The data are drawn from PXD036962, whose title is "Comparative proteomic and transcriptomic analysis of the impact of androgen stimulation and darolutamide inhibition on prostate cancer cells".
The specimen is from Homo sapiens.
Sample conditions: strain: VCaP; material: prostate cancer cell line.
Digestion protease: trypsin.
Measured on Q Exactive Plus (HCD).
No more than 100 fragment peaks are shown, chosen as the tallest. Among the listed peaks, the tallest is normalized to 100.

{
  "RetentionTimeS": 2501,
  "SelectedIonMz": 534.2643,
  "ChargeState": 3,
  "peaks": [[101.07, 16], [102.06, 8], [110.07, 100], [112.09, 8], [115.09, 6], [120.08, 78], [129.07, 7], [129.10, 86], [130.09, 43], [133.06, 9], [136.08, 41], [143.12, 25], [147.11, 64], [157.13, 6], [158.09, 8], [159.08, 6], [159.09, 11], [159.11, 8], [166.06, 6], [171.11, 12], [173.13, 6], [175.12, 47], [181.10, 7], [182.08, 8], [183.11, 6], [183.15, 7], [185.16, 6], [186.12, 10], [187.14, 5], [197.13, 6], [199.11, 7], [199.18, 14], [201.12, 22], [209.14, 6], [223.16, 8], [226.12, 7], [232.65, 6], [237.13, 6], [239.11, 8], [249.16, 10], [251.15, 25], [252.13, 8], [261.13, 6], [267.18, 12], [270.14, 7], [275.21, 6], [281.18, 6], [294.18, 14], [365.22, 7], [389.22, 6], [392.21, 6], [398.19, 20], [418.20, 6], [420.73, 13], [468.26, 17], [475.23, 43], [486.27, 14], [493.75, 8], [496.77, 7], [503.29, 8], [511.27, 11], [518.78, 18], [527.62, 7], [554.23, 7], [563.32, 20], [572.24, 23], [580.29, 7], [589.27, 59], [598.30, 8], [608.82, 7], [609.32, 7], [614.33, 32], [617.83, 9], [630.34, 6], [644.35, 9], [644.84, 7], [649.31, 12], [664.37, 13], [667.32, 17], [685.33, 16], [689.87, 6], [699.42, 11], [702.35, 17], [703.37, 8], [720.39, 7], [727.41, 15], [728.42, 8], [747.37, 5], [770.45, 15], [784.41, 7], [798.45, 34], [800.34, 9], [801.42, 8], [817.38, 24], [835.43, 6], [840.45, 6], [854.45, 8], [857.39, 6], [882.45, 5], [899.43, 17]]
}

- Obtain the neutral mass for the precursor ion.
  From (m/z − 1.00728) × 3 we get 1599.771 Da.

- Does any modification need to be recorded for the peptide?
  Yes. Present: oxidation on M3.

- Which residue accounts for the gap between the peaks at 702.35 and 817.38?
  That is a gap of 115.03, so it matches aspartate (D) (residue mass 115.03).

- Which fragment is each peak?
  y1 at 175.12, y3 at 418.20, y4 at 475.23, y5 at 589.27, y6 at 702.35, y7 at 817.38, b2 at 251.15, b3 at 398.19, b4 at 511.27, b5 at 598.30, b6 at 685.33, b7 at 784.41, b8 at 899.43, y1-NH3 at 158.09, y5-NH3 at 572.24, b5-H2O at 580.29, b6-H2O at 667.32, b8-CH4SO at 835.43, a2 at 223.16, imm(Q) at 101.07, imm(H) at 110.07, imm(R-NH3) at 112.09

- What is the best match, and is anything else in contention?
  #1 LHM[Oxidation]LSSVDLNGQDR, 99%
Probably mixed in: RLSEQLAHTPTAFK, 3+, precursor 533.63. Ions: y1 at 147.11, y2 at 294.18, y3 at 365.22, b4 at 486.27, y5 at 563.32, b5 at 614.33, y6 at 664.37, b6 at 727.41, b7 at 798.45